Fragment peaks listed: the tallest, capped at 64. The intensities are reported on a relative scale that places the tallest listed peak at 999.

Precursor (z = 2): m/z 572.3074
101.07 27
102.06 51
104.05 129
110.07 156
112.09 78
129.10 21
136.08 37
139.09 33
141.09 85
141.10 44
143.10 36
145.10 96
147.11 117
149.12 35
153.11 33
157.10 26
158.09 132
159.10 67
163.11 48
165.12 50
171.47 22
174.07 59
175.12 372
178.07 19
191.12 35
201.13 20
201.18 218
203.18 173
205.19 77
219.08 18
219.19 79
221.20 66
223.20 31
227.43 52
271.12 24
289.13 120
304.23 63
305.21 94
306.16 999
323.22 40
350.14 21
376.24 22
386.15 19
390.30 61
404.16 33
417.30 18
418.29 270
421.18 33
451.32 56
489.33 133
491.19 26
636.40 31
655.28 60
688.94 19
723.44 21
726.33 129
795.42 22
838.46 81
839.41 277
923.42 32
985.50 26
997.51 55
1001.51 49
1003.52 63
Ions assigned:
175.12 y1 +R
306.16 y2 +M
421.18 y3 +D
655.28 y5 +FS
726.33 y6 +A
418.29 b1 +[+304.2054]-L
489.33 b2 +A
636.40 b3 +F
723.44 b4 +S
838.46 b5 +D
158.09 y1-NH3
289.13 y2-NH3
404.16 y3-NH3
491.19 y4-NH3
390.30 a1
350.14 internal-FSD
104.05 Imm-M
112.09 Imm-R-NH3
305.21 whole tag
Top hit: [+304.2054]-LAFSDMR - 98%
Molecular formula: C43[13C]7H82N13[15N]O14S; Monoisotopic mass: 1142.6061 Da; Precursor mass error: -5.1 ppm; Explained intensity: 52%; Bond coverage: 6 of 6; Stretches of unproven order: none

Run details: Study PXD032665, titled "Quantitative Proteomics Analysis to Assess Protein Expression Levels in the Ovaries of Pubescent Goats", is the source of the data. Origin (species): Capra hircus. Experimental condition: strain: Anhui white goat; material: ovary; itraq mix: prepubertal and pubertal ovaries. The digest was prepared with trypsin. MS instrument: Q Exactive HF.